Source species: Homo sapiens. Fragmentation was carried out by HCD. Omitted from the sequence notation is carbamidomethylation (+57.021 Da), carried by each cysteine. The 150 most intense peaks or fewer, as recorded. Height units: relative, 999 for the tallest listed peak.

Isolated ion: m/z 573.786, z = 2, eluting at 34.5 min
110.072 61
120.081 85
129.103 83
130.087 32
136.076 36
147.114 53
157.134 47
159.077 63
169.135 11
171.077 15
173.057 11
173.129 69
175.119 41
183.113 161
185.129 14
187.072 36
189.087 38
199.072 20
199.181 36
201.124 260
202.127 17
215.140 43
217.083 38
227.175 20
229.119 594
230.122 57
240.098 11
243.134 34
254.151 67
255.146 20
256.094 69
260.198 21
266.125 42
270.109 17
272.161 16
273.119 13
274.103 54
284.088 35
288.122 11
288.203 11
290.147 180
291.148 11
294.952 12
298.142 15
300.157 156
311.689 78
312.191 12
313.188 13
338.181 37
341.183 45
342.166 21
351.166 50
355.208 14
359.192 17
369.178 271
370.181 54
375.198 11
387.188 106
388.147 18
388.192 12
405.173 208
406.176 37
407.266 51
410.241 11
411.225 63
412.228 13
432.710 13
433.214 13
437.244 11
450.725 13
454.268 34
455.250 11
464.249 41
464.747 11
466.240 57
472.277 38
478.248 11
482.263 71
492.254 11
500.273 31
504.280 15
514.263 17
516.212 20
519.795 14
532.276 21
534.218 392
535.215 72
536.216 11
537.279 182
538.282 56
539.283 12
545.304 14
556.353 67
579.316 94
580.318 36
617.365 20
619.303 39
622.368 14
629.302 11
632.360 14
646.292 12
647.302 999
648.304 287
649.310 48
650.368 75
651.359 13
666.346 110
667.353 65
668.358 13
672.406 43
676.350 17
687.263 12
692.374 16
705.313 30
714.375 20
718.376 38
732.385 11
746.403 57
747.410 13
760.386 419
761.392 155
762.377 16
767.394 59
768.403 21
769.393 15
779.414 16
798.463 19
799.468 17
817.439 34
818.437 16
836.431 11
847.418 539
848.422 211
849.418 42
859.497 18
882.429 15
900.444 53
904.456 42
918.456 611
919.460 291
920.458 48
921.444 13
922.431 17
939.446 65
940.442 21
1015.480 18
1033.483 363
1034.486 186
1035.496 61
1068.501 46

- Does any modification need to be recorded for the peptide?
  No, there is none to report.

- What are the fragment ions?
  647.302 y5, 918.456 y8, 229.119 b2, 847.418 y7, 760.386 y6, 534.218 y4, 1033.483 y9, 919.460 y8 isotope, 648.304 y5 isotope, 369.178 b4-H2O, 201.124 a2, 848.422 y7 isotope, 405.173 y3, 1034.486 y9 isotope, 290.147 y2, 300.157 b3, 761.392 y6 isotope, 387.188 b4, 482.263 b5-H2O, 256.094 internal DAS-H2O, 159.077 internal AS, 1035.496 y9 2nd isotope, 230.122 b2 isotope, 370.181 b4-H2O isotope, 274.103 internal DAS, 900.444 y8-H2O, 649.310 y5 2nd isotope, 920.458 y8 2nd isotope, 215.140 internal LE-CO, 849.418 y7 2nd isotope, 472.277 a5, 406.176 y3 isotope, 199.181 internal IL-CO, 187.072 internal DA, 243.134 internal LE, 500.273 b5, 227.175 internal IL, 516.212 y4-H2O, 1015.480 y9-H2O, 388.147 y3-NH3, 202.127 a2 isotope, 514.263 internal LEDR, 359.192 a4, 272.161 a3, 273.119 y2-NH3, 450.725 y8-H2O++, 388.192 b4 isotope, 291.148 y2 isotope

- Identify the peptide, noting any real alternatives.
  LDASILEDRD, probability 99%

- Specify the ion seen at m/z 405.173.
  Ion y3 is the peak at m/z 405.173: the last 3 residues (DRD), charge 1+.

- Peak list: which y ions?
  y2, y3, y4, y5, y6, y7, y8 and y9.

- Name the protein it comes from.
  Zinc finger protein ubi-d4 (DPF2, Q92785), residues 197 to 206.

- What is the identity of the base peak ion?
  m/z 647.302: y5, the last 5 residues (LEDRD), charge 1+.